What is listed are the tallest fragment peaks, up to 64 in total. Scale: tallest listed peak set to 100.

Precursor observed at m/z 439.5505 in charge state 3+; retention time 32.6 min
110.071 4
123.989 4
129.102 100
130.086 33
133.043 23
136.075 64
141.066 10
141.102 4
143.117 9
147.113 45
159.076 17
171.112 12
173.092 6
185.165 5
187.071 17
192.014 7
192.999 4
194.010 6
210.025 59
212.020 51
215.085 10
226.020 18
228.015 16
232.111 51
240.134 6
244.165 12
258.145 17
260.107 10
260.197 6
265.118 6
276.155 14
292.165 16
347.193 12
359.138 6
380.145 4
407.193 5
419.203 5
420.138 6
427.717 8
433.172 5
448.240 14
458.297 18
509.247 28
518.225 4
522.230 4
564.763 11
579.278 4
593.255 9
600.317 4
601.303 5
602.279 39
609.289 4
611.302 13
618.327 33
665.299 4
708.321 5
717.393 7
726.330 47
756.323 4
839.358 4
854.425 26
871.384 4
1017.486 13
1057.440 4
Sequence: LGEYKDYTAEK, probability 99%
Modified residues: none | Chemical formula: C59H89N13O21 | Calculated monoisotopic mass: 1315.6296 Da | Precursor error: +0.1 ppm | Explained intensity: 57% | Backbone bonds with an ion: 10 of 10 | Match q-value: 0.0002 | Order taken from the database: none
Assigned peaks: 147.113: y1, 276.155: y2, 347.193: y3, 448.240: y4, 611.302: y5, 726.330: y6, 854.425: y7, 427.717: y7++, 1017.486: y8, 509.247: y8++, 602.279: y10++, 171.112: b2, 129.102: y1-H2O, 130.086: y1-NH3, 258.145: y2-H2O, 708.321: y6-H2O, 419.203: y7-NH3++, 564.763: y9-H2O++, 143.117: a2, 159.076: internal GE-CO, 173.092: internal TA, 187.071: internal GE, 265.118: internal YT, 292.165: internal YK, 380.145: internal DYT, 407.193: internal YKD, 136.075: Y immonium

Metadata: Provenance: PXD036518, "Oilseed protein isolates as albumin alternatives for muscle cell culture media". Recorded for this sample: organism: Brassica napus; material: rapeseed protein isolate; extract: alkaline extraction, acid precipitation, soluble at pH 7.2, ultrafiltration 3 kDa. Peptides were produced with trypsin as the protease. Instrument used: Orbitrap Exploris 480. Fragmentation used: HCD.